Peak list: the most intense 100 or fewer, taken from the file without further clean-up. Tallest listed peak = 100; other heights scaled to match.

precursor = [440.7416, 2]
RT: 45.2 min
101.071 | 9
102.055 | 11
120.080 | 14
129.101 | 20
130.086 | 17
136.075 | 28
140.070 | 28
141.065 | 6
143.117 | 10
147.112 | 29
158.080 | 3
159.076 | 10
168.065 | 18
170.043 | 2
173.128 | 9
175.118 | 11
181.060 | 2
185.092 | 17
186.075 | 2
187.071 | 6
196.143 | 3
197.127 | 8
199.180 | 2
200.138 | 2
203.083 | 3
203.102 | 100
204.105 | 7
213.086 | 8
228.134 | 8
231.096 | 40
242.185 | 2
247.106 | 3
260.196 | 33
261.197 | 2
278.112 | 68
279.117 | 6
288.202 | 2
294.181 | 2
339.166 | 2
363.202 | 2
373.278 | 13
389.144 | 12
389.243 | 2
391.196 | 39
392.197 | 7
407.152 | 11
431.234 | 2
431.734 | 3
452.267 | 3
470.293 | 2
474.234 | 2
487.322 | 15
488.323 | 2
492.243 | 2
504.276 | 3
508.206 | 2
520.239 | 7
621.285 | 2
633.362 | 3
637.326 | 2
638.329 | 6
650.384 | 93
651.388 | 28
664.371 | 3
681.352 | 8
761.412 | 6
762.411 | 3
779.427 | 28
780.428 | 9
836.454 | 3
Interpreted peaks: 147.112 y1 +K, 260.196 y2 +L, 373.278 y3 +I, 487.322 y4 +N, 650.384 y5 +Y, 779.427 y6 +E, 231.096 b2 +TE, 508.206 b4 +YN, 621.285 b5 +I, 129.101 y1-H2O, 130.086 y1-NH3, 242.185 y2-H2O, 470.293 y4-NH3, 633.362 y5-NH3, 761.412 y6-H2O, 213.086 b2-H2O, 203.102 a2, 431.734 p-H2O++, 200.138 internal-NI-CO, 228.134 internal-NI, 278.112 internal-YN, 389.144 internal-EYN-H2O, 391.196 internal-YNI, 407.152 internal-EYN, 504.276 internal-YNIL, 520.239 internal-EYNI, 102.055 imm. E, 136.075 imm. Y, 204.105 a2 iso1, 261.197 y2 iso1, 279.117 internal-YN iso1, 392.197 internal-YNI iso1, 488.323 y4 iso1, 651.388 y5 iso1, 762.411 y6-H2O iso1, 780.428 y6 iso1
Ranked matches: {"TEYNILK": "high"}
Modifications: none | Formula: C40H65N9O13 | Monoisotopic mass: 879.4702 Da | Error: -1.7 ppm | Protein: DNA-binding response regulator (VC_A0532, Q9KM56) | Residues: 159-165 | Neutral mass: 879.469 Da

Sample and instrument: Biological source: Vibrio cholerae O1 biovar El Tor str. N16961. The sample: material: cell lysate immunoprecipitate; genotype: wild type with SPA-tagged vcdP over-expression plasmid; treatment: anti-FLAG pull-down; medium: LB; time: mid-log phase. Digest: trypsin. Spectra were recorded on Q Exactive Plus using HCD fragmentation.